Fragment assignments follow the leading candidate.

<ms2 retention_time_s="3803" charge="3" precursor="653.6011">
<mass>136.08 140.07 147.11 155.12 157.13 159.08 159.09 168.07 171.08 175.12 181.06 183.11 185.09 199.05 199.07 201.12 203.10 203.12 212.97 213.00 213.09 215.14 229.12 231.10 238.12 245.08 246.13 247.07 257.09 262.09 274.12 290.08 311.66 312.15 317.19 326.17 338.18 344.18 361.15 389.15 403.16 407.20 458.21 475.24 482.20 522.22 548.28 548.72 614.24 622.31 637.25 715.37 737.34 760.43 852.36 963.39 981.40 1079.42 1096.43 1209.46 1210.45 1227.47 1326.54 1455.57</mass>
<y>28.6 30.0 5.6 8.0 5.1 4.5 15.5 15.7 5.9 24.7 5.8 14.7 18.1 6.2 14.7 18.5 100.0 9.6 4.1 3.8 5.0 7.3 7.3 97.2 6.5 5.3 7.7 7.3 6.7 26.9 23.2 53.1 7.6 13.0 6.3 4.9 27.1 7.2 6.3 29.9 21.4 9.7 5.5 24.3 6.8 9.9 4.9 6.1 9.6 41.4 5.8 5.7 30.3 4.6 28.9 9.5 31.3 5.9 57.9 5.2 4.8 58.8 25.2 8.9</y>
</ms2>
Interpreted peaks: y1 = 175.12 | y2 = 338.18 | y3 = 475.24 | y3 2+ = 238.12 | y4 = 622.31 | y4 2+ = 311.66 | y5 = 737.34 | y6 = 852.36 | y7 = 981.40 | y8 = 1096.43 | y8 2+ = 548.72 | y9 = 1227.47 | y9 2+ = 614.24 | y10 = 1326.54 | y11 = 1455.57 | b2 = 231.10 | b3 = 344.18 | y3-NH3 = 458.21 | y7-H2O = 963.39 | y7-H2O 2+ = 482.20 | y9-H2O = 1209.46 | y9-NH3 = 1210.45 | b2-H2O = 213.09 | b3-H2O = 326.17 | a2 = 203.10 | internal EV-CO = 201.12 | internal EV = 229.12 | internal DE = 245.08 | internal LC[Carbamidomethyl]-CO = 246.13 | internal MD = 247.07 | internal C[Carbamidomethyl]E-CO = 262.09 | internal LC[Carbamidomethyl] = 274.12 | internal C[Carbamidomethyl]E = 290.08 | internal C[Carbamidomethyl]EV = 389.15 | internal ELC[Carbamidomethyl] = 403.16 | imm Y = 136.08
ID: TELC[Carbamidomethyl]EVMDEDDFHYR (99%)
Mods: carbamidomethylation on C4
Molecular formula: C82H119N21O31S2
Matched intensity: 77%
Cleavages seen: 13 of 14
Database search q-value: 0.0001
From protein: Filamin-A (DPMN_032751, A0A9D4RKE0)
Protein positions: 394-408
Measured neutral mass: 1957.781 Da

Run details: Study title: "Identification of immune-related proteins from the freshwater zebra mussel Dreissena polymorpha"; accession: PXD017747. Organism of origin: Dreissena polymorpha. The proteins had been digested by trypsin. Mass spectrometer: Q Exactive HF.